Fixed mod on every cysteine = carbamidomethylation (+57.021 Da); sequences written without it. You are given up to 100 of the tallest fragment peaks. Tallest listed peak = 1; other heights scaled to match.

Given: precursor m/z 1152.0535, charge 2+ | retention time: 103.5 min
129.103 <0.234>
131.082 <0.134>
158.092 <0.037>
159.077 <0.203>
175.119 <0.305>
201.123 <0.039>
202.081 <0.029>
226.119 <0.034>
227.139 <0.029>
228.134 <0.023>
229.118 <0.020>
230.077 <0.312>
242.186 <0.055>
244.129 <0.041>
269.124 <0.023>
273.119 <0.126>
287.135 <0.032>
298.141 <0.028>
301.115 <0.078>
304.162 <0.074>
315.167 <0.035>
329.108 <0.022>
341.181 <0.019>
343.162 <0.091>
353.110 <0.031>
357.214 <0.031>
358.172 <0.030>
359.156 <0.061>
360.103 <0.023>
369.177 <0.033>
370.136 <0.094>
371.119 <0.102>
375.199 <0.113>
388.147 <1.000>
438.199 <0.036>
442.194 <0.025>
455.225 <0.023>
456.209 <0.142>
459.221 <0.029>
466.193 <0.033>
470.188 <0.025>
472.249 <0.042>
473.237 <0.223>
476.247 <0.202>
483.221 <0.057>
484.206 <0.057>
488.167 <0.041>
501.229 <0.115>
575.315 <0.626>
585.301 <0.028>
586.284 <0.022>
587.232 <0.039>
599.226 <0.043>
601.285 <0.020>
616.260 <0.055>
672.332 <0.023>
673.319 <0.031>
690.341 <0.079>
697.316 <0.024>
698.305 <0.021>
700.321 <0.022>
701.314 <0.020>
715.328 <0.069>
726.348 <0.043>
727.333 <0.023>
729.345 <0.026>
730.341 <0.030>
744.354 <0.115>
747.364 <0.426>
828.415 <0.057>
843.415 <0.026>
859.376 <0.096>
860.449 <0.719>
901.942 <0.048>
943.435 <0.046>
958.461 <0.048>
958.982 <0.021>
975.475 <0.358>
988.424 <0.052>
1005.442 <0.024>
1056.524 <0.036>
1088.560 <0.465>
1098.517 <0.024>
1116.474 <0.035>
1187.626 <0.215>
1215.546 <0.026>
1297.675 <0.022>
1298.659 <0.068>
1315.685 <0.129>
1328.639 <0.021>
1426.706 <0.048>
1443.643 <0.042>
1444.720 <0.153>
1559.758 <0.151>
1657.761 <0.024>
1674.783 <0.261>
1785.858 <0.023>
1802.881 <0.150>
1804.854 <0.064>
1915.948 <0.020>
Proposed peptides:
  SANDIKDDEQVLDIGDVTAER [near certain, 99%]
PTMs: none
Elemental formula: C94H155N27O40
Share of listed intensity explained: 84%
Bonds covered: 19 of 20
Protein: Phosphoglycerate kinase (pgk, B4EUH8)
Position in protein: 273-293
Residues whose order the peaks leave open: S1-A2
Matched peaks:
131.082	a2
158.092	y1-NH3
159.077	b2
175.119	y1
201.123	internal VT
202.081	internal ND-CO
228.134	internal QV
229.118	internal DI
230.077	internal ND
242.186	internal IK
244.129	internal KD
273.119	b3
287.135	y2-NH3
301.115	internal AND
304.162	y2
343.162	internal NDI
357.214	internal DIK
358.172	y3-NH3
359.156	internal KDD
360.103	internal DDE
370.136	b4-H2O
371.119	b4-NH3
375.199	y3
388.147	b4
459.221	y4-NH3
473.237	a5
476.247	y4
483.221	b5-H2O
484.206	b5-NH3
501.229	b5
575.315	y5
672.332	y6-H2O
673.319	y6-NH3
690.341	y6
726.348	b7-H2O
727.333	b7-NH3
730.341	y7-NH3
744.354	b7
747.364	y7
843.415	y8-NH3
859.376	b8
860.449	y8
901.942	y16++
975.475	y9
988.424	b9
1088.560	y10
1116.474	b10
1187.626	y11
1215.546	b11
1297.675	y12-H2O
1298.659	y12-NH3
1315.685	y12
1328.639	b12
1426.706	y13-H2O
1444.720	y13
1559.758	y14
1657.761	y15-NH3
1674.783	y15
1785.858	y16-NH3
1802.881	y16
1915.948	y17

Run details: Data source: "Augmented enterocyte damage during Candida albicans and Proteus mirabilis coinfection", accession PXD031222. Organisms in this study: Candida albicans and Proteus mirabilis HI4320. Protease: trypsin. MS instrument: Q Exactive HF.